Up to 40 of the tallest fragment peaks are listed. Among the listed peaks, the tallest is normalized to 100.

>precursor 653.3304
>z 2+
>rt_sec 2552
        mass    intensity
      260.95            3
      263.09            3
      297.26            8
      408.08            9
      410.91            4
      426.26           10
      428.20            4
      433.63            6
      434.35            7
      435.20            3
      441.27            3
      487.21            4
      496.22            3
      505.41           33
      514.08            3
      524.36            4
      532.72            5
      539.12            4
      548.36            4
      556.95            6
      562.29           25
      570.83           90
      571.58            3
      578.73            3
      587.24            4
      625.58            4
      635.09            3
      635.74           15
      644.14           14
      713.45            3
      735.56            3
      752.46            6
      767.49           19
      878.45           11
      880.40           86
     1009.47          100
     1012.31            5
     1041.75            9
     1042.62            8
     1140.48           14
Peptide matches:
1. KGQNPELIEMF (90%)
2. KGQNPELLEMF (5%)
Mods: none | Molecular formula: C58H92N14O18S | Calculated monoisotopic mass: 1304.6435 Da | Precursor error: +2.1 ppm | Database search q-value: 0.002 | Specificity: one end was not made by the enzyme | Stretches of unproven order: K1-N4, P5-L7
Peak annotations for the leading candidate: b9 1009.47, b10^2 570.83, b8 880.40, b9^2 505.41, b7 767.49, parent-H2O^2 644.14, b10 1140.48, y7 878.45, y3 426.26, y3-H2O 408.08, y2 or b3-NH3 297.26, y4 539.12, b4 428.20

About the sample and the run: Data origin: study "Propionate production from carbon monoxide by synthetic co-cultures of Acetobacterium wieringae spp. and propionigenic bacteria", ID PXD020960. The study covers Acetobacterium wieringae and Anaerotignum neopropionicum DSM 3847. The sample: strain: Acetobacterium wieringae strain JM + Anaerotignum neopropionicum DSM 3847; material: cell pellet; treatment: carbon monoxide with 20 mM acetate; medium: basal medium with 1 mM formate, 0.1 g/L yeast extract, 20 mM acetate, CO/N2/CO2 (50:30:20) headspace; time: day 15; extract: SDS lysate, in-gel trypsin digest; fraction: gel slice 3. Protease: trypsin. Instrument and fragmentation method: LTQ Orbitrap, CID. Low-resolution MS/MS; allow 0.5 m/z on fragment masses.